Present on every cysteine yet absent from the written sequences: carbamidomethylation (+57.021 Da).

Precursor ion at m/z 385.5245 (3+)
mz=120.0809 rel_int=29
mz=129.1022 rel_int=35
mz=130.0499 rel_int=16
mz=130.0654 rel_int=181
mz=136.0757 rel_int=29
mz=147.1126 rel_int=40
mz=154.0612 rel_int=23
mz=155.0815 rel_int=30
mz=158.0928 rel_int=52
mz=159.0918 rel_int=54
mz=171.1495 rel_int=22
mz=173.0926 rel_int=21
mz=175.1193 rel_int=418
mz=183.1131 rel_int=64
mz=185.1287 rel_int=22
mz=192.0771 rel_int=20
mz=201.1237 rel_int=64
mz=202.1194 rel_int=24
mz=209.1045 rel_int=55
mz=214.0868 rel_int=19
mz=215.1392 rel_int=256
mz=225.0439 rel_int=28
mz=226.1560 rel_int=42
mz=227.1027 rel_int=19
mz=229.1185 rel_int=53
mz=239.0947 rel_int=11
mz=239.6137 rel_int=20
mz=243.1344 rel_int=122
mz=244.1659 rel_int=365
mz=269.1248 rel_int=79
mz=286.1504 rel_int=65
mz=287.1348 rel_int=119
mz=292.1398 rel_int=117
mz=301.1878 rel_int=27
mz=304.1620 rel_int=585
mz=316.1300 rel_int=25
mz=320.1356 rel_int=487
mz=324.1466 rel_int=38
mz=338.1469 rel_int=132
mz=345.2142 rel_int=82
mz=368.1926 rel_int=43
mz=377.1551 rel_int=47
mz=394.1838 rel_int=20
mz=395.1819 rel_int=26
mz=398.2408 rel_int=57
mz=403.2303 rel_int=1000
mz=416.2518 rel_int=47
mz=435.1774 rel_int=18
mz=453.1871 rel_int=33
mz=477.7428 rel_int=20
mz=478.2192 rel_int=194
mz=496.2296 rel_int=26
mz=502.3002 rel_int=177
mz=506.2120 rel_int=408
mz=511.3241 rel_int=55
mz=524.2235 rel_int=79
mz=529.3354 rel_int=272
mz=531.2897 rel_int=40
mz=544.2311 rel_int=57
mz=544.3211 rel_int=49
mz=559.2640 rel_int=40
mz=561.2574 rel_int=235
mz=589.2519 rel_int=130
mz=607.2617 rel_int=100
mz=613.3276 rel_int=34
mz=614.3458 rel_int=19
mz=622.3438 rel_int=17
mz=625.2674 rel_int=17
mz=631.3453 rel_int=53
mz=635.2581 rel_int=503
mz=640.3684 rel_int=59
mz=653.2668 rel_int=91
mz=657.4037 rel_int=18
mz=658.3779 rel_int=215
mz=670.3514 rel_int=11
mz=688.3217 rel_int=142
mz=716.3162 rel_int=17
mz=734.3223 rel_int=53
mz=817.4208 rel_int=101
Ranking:
- EAHWEVVER (confidence 0.99)
Molecular formula: C51H75N15O16 | Calculated mass: 1153.5516 Da | Precursor mass error: +0.0 ppm | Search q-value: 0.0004 | Precursor neutral mass: 1153.552 Da | Peptide ends: one end was not made by the enzyme | Residues whose order the peaks leave open: E1-A2
Peak annotations: 158.0928 (y1-17), 159.0918 (imm. W), 173.0926 (a2), 175.1193 (y1), 201.1237 (int EV-28), 202.1194 (y3^2+), 209.1045 (int AH), 229.1185 (int EV), 286.1504 (y2-18), 287.1348 (y2-17), 304.1620 (y2), 316.1300 (int WE), 320.1356 (b3-18), 324.1466 (int HW), 338.1469 (b3), 395.1819 (int AHW), 403.2303 (y3), 435.1774 (int HWE-18), 453.1871 (int HWE), 477.7428 (y7^2+), 496.2296 (a4), 502.3002 (y4), 506.2120 (b4-18), 524.2235 (b4), 613.3276 (y5-18), 631.3453 (y5), 635.2581 (b5-18), 653.2668 (b5), 734.3223 (b6-18), 817.4208 (y6)

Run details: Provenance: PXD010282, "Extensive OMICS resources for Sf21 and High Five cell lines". The study's record names Spodoptera frugiperda and Trichoplusia ni. Recorded for this sample: strain: High Five; material: cells; extract: tryptic peptides, high pH reversed-phase prefractionated; method: MaxQuant Andromeda peak list, HCD FTMS. Peptides were generated by digestion with trypsin. Where isotope peaks gave a fragment's charge, it was converted to its singly charged m/z.